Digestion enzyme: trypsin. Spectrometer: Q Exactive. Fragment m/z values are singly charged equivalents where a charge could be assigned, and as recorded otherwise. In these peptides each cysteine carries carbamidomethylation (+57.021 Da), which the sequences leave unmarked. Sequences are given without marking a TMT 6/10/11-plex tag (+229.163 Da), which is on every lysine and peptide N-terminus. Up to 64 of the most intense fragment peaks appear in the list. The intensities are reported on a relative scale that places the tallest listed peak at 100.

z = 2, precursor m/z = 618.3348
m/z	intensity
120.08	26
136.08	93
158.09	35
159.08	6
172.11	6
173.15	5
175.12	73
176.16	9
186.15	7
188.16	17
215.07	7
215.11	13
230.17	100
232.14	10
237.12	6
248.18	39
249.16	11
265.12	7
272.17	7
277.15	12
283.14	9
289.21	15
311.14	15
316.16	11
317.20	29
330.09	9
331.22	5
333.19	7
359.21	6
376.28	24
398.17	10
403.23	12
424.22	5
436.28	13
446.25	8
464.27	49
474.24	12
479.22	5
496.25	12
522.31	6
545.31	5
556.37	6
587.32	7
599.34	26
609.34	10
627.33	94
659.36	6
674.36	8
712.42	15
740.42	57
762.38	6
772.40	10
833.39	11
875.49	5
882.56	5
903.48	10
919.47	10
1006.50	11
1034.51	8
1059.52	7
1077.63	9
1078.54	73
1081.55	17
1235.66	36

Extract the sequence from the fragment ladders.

For the precursor at m/z 618.3348 in charge state 2+, the neutral mass is 1234.655 Da.

The y series is read from the C-terminus and starts from water plus a proton (19.018):
y1 175.12: +156.10 = R
y2 232.14: +57.02 = G
y3 333.19: +101.05 = T
y4 496.25: +163.06 = Y
y5 609.34: +113.09 = L/I
y6 772.40: +163.06 = Y
y7 919.47: +147.07 = F
Step from the last y ion to MH+: 316.19 = S with the terminal +229.16

Here is the b series, read from the N-terminus and starting from a proton (1.007):
b1 317.20: +316.19 = S with the terminal +229.16
b2 464.27: +147.07 = F
b3 627.33: +163.06 = Y
b4 740.42: +113.09 = L/I
b5 903.48: +163.06 = Y
Beyond the last b ion, up to the whole peptide (MH+, less water): 314.17 = a gap that this step does not resolve

Peptide: SFYLYTGR | calculated mass: 1234.655 Da. The ladders do not distinguish L from I.

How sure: 0.99
Ion assignments:
- 230.17: whole tag
- 627.33: b_3
- 136.08: imm Y
- 175.12: y_1
- 740.42: b_4
- 464.27: b_2
- 1235.66: precursor
- 158.09: y_1-NH3
- 317.20: b_1
- 120.08: imm F
- 599.34: a_3
- 289.21: a_1
- 712.42: a_4
- 311.14: int FY
- 215.11: y_2-NH3
- 436.28: a_2
- 496.25: y_4
- 277.15: int YL
- 249.16: int YL-CO
- 316.16: y_3-NH3
- 919.47: y_7
- 903.48: b_5
- 609.34: y_5
- 772.40: y_6
- 232.14: y_2
- 283.14: int FY-CO
- 333.19: y_3
- 265.12: int YT
- 237.12: int YT-CO
- 159.08: int TG
- 875.49: a_5
- 424.22: int FYL
- 479.22: y_4-NH3